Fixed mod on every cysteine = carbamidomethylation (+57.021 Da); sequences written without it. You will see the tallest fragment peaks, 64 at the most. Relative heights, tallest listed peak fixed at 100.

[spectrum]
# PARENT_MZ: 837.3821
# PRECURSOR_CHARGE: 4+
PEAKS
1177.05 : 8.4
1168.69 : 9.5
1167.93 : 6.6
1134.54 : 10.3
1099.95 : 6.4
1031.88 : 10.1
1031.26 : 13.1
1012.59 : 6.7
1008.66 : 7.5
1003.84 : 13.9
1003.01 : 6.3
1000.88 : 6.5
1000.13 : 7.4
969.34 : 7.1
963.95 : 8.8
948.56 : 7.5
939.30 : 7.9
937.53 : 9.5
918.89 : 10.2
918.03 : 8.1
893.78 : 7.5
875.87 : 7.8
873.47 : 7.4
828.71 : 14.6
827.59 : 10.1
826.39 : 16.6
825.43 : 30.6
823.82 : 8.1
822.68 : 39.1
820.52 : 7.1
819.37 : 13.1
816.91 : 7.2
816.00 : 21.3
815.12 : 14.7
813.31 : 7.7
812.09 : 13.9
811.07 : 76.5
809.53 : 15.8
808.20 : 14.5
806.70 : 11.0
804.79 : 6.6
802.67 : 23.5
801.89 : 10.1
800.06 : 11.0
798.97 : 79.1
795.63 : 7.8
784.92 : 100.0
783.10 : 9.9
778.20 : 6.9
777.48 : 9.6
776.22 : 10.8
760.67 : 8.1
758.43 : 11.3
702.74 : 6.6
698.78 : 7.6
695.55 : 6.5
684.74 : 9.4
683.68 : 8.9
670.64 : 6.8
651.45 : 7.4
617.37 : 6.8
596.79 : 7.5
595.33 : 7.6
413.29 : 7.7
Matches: no confident match
Observed mass: 3345.499 Da

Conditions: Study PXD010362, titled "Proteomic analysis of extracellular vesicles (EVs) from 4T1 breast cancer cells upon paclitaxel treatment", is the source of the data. Organism(s): Mus musculus. Sample details: strain: 4T1; material: extracellular vesicles; treatment: paclitaxel; time: 72 h; medium: EV-depleted medium with 5% FBS. Which instrument? LTQ Orbitrap Elite. The fragment scans are low resolution (about ±0.5 m/z).